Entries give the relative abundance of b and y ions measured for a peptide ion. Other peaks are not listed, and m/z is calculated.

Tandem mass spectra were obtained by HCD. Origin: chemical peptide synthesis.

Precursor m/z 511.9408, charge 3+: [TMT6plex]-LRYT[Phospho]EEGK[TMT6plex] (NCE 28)
(250.181,200) = b2²⁺
(331.713,190) = b3²⁺
(343.254,30) = b1
(376.276,180) = y1
(422.220,589) = b4²⁺
(433.297,999) = y2
(486.741,260) = b5²⁺
(499.355,30) = b2
(551.263,829) = b6²⁺
(562.340,609) = y3
(579.773,70) = b7²⁺
(691.382,749) = y4

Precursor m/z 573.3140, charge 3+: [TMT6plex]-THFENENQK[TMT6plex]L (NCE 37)
(132.102,30) = y1
(234.642,150) = b2²⁺
(308.176,260) = b3²⁺
(331.218,150) = b1
(372.698,509) = b4²⁺
(429.719,490) = b5²⁺
(468.277,999) = b2
(489.360,500) = y2
(494.240,250) = b6²⁺
(551.262,140) = b7²⁺
(615.345,170) = b3
(617.418,250) = y3
(731.461,280) = y4
(744.388,220) = b4
(858.431,90) = b5
(860.504,70) = y5
(974.547,90) = y6

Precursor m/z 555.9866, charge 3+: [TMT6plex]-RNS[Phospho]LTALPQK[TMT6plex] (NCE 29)
(250.661,10) = b2²⁺
(301.197,390) = y3²⁺
(334.160,70) = b3²⁺
(357.739,40) = y4²⁺
(376.276,200) = y1
(441.226,60) = b5²⁺
(476.744,280) = b6²⁺
(504.334,100) = y2
(533.286,529) = b7²⁺
(601.387,999) = y3
(645.842,10) = b9²⁺
(714.471,110) = y4
(785.508,60) = y5
(886.556,40) = y6
(952.481,20) = b6
(999.640,10) = y7
(1065.566,30) = b7

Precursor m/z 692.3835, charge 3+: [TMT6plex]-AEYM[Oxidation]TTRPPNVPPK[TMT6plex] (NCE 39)
(237.168,30) = y2²⁺
(285.694,160) = y3²⁺
(301.207,320) = b1
(376.276,619) = y1
(430.250,410) = b2
(473.328,360) = y2
(489.303,250) = y7²⁺
(549.776,50) = b7²⁺
(567.353,260) = y8²⁺
(570.381,999) = y3
(593.313,170) = b3
(617.877,500) = y9²⁺
(668.401,120) = y10²⁺
(703.850,40) = b10²⁺
(740.349,40) = b4
(880.545,40) = y6
(977.598,190) = y7

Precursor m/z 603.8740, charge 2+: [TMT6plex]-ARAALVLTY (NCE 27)
(182.081,150) = y1
(283.129,360) = y2
(356.737,30) = b5²⁺
(396.213,50) = y3
(406.271,170) = b6²⁺
(462.813,609) = b7²⁺
(513.337,999) = b8²⁺
(712.467,60) = b5
(811.535,280) = b6
(924.619,490) = b7
(1025.667,100) = b8

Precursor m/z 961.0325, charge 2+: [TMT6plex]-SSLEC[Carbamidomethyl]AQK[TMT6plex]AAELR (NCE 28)
(175.119,454) = y1
(288.203,999) = y2
(317.202,182) = b1
(404.234,182) = b2
(417.246,91) = y3
(488.283,91) = y4
(517.318,182) = b3
(559.320,272) = y5
(638.356,272) = y9²⁺
(646.361,363) = b4
(752.913,91) = b10²⁺
(759.419,91) = y11²⁺
(802.935,182) = y12²⁺
(806.392,91) = b5
(873.977,182) = b12²⁺
(916.578,182) = y6
(1275.704,182) = y9
(1633.862,182) = b11

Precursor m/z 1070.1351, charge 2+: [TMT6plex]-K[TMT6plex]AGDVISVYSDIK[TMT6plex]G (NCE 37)
(433.297,549) = y2
(546.381,849) = y3
(565.353,70) = b7²⁺
(587.428,669) = b1
(658.465,170) = b2
(661.408,90) = y4
(715.487,60) = b3
(748.440,170) = y5
(797.448,50) = b11²⁺
(830.514,999) = b4
(911.504,180) = y6
(929.582,260) = b5
(1010.572,30) = y7
(1032.619,30) = b13²⁺
(1042.666,180) = b6
(1097.604,120) = y8
(1129.698,150) = b7
(1228.767,70) = b8
(1309.756,60) = y10
(1552.842,40) = y13
(1593.889,100) = b11

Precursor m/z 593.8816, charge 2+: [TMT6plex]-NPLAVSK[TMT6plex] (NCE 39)
(344.213,999) = b1
(376.276,170) = y1
(422.279,20) = y6²⁺
(441.266,100) = b2
(463.308,380) = y2
(554.350,180) = b3
(562.376,240) = y3
(625.387,240) = b4
(633.413,290) = y4
(724.456,120) = b5
(746.497,70) = y5
(811.488,30) = b6
(843.550,490) = y6